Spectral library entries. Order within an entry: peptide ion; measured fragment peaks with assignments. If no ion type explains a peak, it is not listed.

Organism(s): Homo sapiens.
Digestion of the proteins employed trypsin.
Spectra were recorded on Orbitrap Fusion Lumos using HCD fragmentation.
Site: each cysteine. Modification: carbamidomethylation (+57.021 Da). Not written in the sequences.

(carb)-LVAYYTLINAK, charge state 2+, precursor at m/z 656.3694
* 129.1026:40.2% "a1"
* 130.0866:3.7% "y1-NH3"
* 136.0761:18.6% "Y immonium"
* 143.1183:5.5% "internal VA-CO"
* 147.1132:8.2% "y1"
* 157.0976:67.5% "b1"
* 158.0931:1.8% "internal NA-CO"
* 171.1133:3.5% "internal VA"
* 186.0878:1.9% "internal NA"
* 187.1445:2.0% "internal TL-CO"
* 197.1287:1.8% "internal TL-H2O"
* 199.1807:2.5% "internal LI-CO"
* 200.1397:3.7% "y2-H2O"
* 201.1238:2.0% "y2-NH3"
* 207.1133:6.7% "internal AY-CO"
* 215.1395:4.5% "internal TL"
* 218.1505:7.7% "y2"
* 227.1759:2.2% "internal LI"
* 228.1347:4.2% "internal IN"
* 228.1711:7.1% "a2"
* 235.1083:4.4% "internal AY"
* 247.1081:3.0% "internal YT-H2O"
* 256.1661:100.0% "b2"
* 265.1188:3.0% "internal YT"
* 299.1396:3.9% "internal YY-CO"
* 299.1711:2.8% "internal INA"
* 315.1670:10.5% "y3-NH3"
* 327.1340:3.0% "internal YY"
* 327.2033:62.8% "b3"
* 332.1935:39.2% "y3"
* 334.1769:1.9% "internal VAY"
* 341.2191:3.1% "internal LIN"
* 360.1928:9.0% "internal YTL-H2O"
* 378.2038:4.1% "internal YTL"
* 398.1726:2.3% "internal AYY"
* 410.1722:6.3% "internal YYT-H2O"
* 428.1830:7.0% "internal YYT"
* 428.2513:3.9% "y4-NH3"
* 445.2781:26.0% "y4"
* 490.2677:9.7% "b4"
* 491.2854:2.4% "internal YTLI"
* 499.2201:5.0% "internal AYYT"
* 541.2679:3.0% "internal YYTL"
* 558.3627:14.8% "y5"
* 659.4106:27.4% "y6"
* 736.3735:2.7% "b6-H2O"
* 804.4673:3.1% "y7-H2O"
* 822.4752:37.3% "y7"
* 968.5195:2.6% "y8-NH3"
* 985.5378:25.8% "y8"
* 1056.5757:25.5% "y9"
* 1155.6445:4.7% "y10"
* 1156.6473:4.7% "y10 13C"
ID confidence: 0.90

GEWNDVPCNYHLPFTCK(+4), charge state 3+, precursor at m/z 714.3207
* 133.0434:4.0% "C(cam) immonium"
* 136.0761:20.4% "Y immonium"
* 151.1384:3.6% "y1"
* 159.0771:14.7% "a2"
* 159.0921:100.0% "W immonium"
* 187.0721:8.9% "b2"
* 311.1691:10.6% "y2"
* 329.1469:8.5% "internal NDV"
* 346.1768:3.0% "internal PFT"
* 372.1345:10.6% "internal PCN"
* 373.1552:3.0% "b3"
* 412.2170:9.6% "y3"
* 416.1574:12.7% "internal WND"
* 535.1985:9.2% "internal PCNY"
* 638.3287:3.9% "y5-H2O"
* 656.3396:39.0% "y5"
* 672.2585:18.2% "internal PCNYH"
* 672.3163:4.1% "y10^2"
* 712.3309:3.9% "y11-NH3^2"
* 720.8401:38.2% "y11^2"
* 769.4263:9.6% "y6"
* 770.3742:3.0% "y12^2"
* 770.8772:3.2% "y12^2 13C"
* 785.3426:30.1% "internal PCNYHL"
* 906.4847:7.2% "y7"
* 1069.5504:3.1% "y8"
* 1183.5892:4.8% "y9"
* 1440.6720:8.7% "y11"
ID confidence: 0.99

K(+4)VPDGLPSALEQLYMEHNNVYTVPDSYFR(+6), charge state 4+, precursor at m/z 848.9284
* 110.0710:6.2% "H immonium"
* 120.0811:12.0% "F immonium"
* 136.0760:31.1% "Y immonium"
* 167.0816:4.1% "internal PS-H2O"
* 181.1388:7.7% "y1"
* 185.0920:6.9% "internal PS"
* 213.0876:11.8% "internal PD"
* 232.1956:3.5% "b2"
* 243.1346:3.0% "internal LE"
* 256.1285:4.1% "internal PSA"
* 270.1088:14.7% "internal PDG"
* 300.1195:4.1% "internal PDS"
* 311.1801:3.2% "y2-NH3"
* 355.1981:21.0% "internal GLPS"
* 366.1512:3.0% "internal HNN"
* 371.1907:3.0% "internal LEQ"
* 381.1510:2.7% "internal EHN"
* 383.1931:21.6% "internal PDGL"
* 395.6950:12.7% "y6^2"
* 465.2187:3.4% "internal HNNV"
* 498.2563:4.2% "internal PSALE"
* 578.3036:48.8% "y4"
* 586.3859:4.8% "a6"
* 614.3819:7.3% "b6"
* 626.3171:3.7% "internal PSALEQ"
* 693.3336:12.7% "y5"
* 773.3566:8.7% "y6-NH3"
* 790.3834:100.0% "y6"
* 869.5042:8.6% "b9"
* 889.4564:8.6% "y7"
* 982.5895:5.7% "b10"
* 990.4988:19.7% "y8"
* 1062.5225:3.3% "b19-NH3^2"
* 1071.0366:10.4% "b19^2"
* 1111.6337:5.1% "b11"
* 1120.5646:7.8% "b20^2"
* 1153.5668:23.9% "y9"
* 1480.7126:3.0% "y12"
ID confidence: 0.98

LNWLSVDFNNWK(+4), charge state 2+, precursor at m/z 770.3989
* 120.0811:30.3% "F immonium"
* 159.0921:100.0% "W immonium"
* 200.1395:10.6% "a2"
* 211.1080:16.3% "b2-NH3"
* 228.1348:74.8% "b2"
* 337.2177:12.1% "y2"
* 397.1863:10.6% "b3-NH3"
* 414.2142:37.7% "b3"
* 434.2343:7.3% "y3-NH3"
* 451.2615:13.3% "y3"
* 491.1902:6.4% "internal DFNN"
* 548.2739:6.4% "y4-NH3"
* 565.3069:10.7% "y4"
* 695.3499:5.4% "y5-NH3"
* 712.3735:22.5% "y5"
* 810.3785:6.0% "y6-NH3"
* 827.4005:23.8% "y6"
* 926.4699:13.8% "y7"
* 996.4765:6.1% "y8-NH3"
* 1013.5010:54.9% "y8"
* 1126.5839:21.5% "y9"
* 1312.6716:8.1% "y10"
ID confidence: 0.99

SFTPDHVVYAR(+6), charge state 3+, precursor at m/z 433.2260
* 120.0811:8.9% "F immonium"
* 136.0761:6.7% "Y immonium"
* 164.1125:3.0% "y1-NH3"
* 171.1133:6.1% "internal TP-CO"
* 181.0977:3.3% "internal TP-H2O"
* 181.1396:14.1% "y1"
* 185.0921:3.2% "internal PD-CO"
* 199.1083:2.5% "internal TP"
* 207.1133:100.0% "a2"
* 209.1401:7.4% "internal HV-CO"
* 213.0876:4.9% "internal PD"
* 225.0986:3.2% "internal DH-CO"
* 235.1082:15.0% "b2"
* 235.1490:5.2% "y2-NH3"
* 237.1353:6.2% "internal HV"
* 252.1769:4.6% "y2"
* 253.0935:9.5% "internal DH"
* 350.1465:11.6% "internal PDH"
* 352.1614:4.6% "internal DHV"
* 375.7219:25.2% "y6^2"
* 398.2131:6.2% "y3-NH3"
* 415.1969:2.8% "b4-H2O"
* 415.2405:22.9% "y3"
* 449.2153:4.5% "internal PDHV"
* 451.1945:4.7% "internal TPDH"
* 472.7568:6.1% "y8-H2O^2"
* 481.7622:13.2% "y8^2"
* 497.2797:2.4% "y4-NH3"
* 514.3092:63.6% "y4"
* 523.2807:2.2% "y9-H2O^2"
* 532.2879:5.0% "y9^2"
* 548.2870:1.8% "internal PDHVV"
* 613.3779:44.9% "y5"
* 667.2831:2.5% "b6-H2O"
* 750.4374:24.1% "y6"
* 865.4645:16.1% "y7"
* 962.5187:3.3% "y8"
ID confidence: 0.99